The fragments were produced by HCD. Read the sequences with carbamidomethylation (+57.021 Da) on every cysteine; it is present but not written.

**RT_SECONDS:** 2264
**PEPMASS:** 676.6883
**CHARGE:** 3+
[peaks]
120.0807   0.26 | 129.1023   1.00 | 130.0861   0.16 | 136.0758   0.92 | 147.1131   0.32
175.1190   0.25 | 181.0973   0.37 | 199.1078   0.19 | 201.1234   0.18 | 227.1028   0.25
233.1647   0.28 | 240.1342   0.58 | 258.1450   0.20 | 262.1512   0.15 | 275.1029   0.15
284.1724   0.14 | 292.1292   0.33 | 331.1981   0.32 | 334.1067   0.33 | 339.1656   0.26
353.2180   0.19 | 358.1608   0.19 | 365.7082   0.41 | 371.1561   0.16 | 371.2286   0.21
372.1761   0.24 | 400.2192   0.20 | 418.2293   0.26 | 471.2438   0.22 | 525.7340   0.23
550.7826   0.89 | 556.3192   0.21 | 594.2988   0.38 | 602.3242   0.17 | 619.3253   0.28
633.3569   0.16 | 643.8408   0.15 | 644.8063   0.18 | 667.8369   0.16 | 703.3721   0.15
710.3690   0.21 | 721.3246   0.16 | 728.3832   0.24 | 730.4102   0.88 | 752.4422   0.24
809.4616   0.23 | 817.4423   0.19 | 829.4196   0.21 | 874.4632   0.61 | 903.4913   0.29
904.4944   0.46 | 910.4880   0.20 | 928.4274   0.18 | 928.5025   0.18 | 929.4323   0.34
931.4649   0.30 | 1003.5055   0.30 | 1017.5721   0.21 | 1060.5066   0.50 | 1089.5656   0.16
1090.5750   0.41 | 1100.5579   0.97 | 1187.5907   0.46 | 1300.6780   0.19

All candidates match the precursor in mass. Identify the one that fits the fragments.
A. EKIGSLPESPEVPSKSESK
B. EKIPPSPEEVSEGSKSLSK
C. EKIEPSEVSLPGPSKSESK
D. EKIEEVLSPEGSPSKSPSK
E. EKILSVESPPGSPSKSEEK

Select D (EKIEEVLSPEGSPSKSPSK). The b and y ion matches total 5 for A, 5 for B, 4 for C, 19 for D and 4 for E.

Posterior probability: 99%
Peak labels: y1 +K at 147.11 | y3 +PS at 331.20 | y4 +S at 418.23 | y6 +SK at 633.36 | y7 +P at 730.41 | y7++ at 365.71 | y8 +S at 817.44 | y9 +G at 874.46 | y10 +E at 1003.51 | y11 +P at 1100.56 | y11++ at 550.78 | y12 +S at 1187.59 | y12++ at 594.30 | y13 +L at 1300.68 | y16++ +EEV at 829.42 | b2 +EK at 258.15 | b3 +I at 371.23 | b6 +EEV at 728.38 | b8 +LS at 928.50 | y1-H2O at 129.10 | y1-NH3 at 130.09 | y4-H2O at 400.22 | b2-H2O at 240.13 | b3-H2O at 353.22 | b6-H2O at 710.37 | b8-H2O at 910.49 | internal PE-CO at 199.11 | internal LS at 201.12 | internal PE at 227.10 | internal EEV at 358.16 | internal SPEG at 371.16 | internal IEE at 372.18 | internal IEEV at 471.24